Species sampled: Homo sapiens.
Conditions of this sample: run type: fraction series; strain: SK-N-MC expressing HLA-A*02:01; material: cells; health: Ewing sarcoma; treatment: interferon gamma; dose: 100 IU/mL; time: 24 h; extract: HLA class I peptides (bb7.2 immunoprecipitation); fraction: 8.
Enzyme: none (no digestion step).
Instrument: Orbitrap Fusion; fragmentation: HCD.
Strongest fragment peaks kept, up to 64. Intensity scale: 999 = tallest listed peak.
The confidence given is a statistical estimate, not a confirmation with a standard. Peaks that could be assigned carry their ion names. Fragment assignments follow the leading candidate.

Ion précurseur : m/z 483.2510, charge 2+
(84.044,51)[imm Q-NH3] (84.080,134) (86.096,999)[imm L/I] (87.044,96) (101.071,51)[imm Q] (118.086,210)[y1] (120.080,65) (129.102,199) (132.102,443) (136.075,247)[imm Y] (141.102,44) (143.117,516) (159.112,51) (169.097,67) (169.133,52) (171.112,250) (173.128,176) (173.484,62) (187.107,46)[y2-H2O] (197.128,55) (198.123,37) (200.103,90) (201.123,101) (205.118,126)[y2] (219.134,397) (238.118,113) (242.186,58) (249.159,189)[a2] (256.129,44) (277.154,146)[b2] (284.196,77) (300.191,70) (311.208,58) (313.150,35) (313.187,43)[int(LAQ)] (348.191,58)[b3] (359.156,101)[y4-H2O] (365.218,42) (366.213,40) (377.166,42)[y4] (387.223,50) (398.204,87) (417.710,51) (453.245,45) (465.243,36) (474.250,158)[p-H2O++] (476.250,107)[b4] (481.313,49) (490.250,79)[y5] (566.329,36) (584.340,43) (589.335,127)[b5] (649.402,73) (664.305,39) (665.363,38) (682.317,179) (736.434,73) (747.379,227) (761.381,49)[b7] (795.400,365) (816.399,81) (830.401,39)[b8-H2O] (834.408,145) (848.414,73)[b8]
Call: YLAQIGDSV - 0.99
Mods: none
Precursor error: +0.9 ppm
Share of listed intensity explained: 37%
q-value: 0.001
Protein: Vascular cell adhesion protein 1 (VCAM1, P19320)
Precursor neutral mass: 964.487 Da
Stretches of unproven order: Y1-L2, G6-D7